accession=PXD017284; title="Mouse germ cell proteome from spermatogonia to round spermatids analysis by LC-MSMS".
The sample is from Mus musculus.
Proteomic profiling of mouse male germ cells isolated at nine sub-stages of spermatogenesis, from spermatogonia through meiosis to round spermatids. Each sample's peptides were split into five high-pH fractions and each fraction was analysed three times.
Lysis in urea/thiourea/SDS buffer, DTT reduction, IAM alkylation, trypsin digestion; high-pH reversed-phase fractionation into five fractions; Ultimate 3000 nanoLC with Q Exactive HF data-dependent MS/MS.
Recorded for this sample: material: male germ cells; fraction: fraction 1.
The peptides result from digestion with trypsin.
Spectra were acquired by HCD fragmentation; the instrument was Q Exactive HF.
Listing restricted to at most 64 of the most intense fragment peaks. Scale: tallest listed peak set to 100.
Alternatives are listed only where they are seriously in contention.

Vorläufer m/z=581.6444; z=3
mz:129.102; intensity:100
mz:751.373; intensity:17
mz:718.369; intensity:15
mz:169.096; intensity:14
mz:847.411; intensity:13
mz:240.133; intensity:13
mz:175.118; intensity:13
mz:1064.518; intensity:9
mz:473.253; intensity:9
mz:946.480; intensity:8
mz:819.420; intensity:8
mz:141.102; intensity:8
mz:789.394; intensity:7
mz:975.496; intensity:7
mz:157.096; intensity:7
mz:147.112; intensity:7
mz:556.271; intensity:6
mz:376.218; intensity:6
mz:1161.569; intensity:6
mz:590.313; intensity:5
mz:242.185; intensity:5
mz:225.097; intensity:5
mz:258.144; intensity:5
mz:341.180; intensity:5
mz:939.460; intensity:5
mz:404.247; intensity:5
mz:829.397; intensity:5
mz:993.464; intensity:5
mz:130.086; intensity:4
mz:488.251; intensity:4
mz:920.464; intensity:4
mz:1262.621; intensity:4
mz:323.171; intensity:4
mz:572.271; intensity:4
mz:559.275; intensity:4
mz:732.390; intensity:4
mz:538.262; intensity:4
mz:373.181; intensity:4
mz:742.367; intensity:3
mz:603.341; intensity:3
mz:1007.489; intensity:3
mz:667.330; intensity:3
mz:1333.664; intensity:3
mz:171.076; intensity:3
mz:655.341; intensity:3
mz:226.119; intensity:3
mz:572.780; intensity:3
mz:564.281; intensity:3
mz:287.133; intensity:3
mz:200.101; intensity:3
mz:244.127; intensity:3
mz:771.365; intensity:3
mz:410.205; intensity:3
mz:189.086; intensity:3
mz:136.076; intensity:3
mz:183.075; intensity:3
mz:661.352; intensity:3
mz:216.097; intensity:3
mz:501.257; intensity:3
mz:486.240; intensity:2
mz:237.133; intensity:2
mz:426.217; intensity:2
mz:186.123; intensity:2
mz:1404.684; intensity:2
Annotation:
y_1	147.112
y_3	404.247
y_5	590.313
y_6	661.352
y_7	718.369
y_8	847.411
y_9	946.480
y_11	1161.569
y_12	1262.621
y_13	1333.664
y_13(2+)	667.330
y_14	1404.684
y_15(2+)	751.373
b_2	242.185
y_1-18	129.102
y_1-17	130.086
y_2-18	258.144
y_8-18	829.397
y_11-17(2+)	572.780
y_15-18(2+)	742.367
internal AAT-18	226.119
internal PAA	240.133
internal AAT	244.127
internal PAAT	341.180
internal PAATSQ	556.271
Sequences that fit:
1. IKPAATSQVEGAGEKEK (confidence 99%)
PTMs: none; Formula: C74H127N21O27; Calculated monoisotopic mass: 1741.9210 Da; Error: -5.5 ppm; Order not fixed by the main ion series: I1-K2, S7-Q8, G13-E14, K15-E16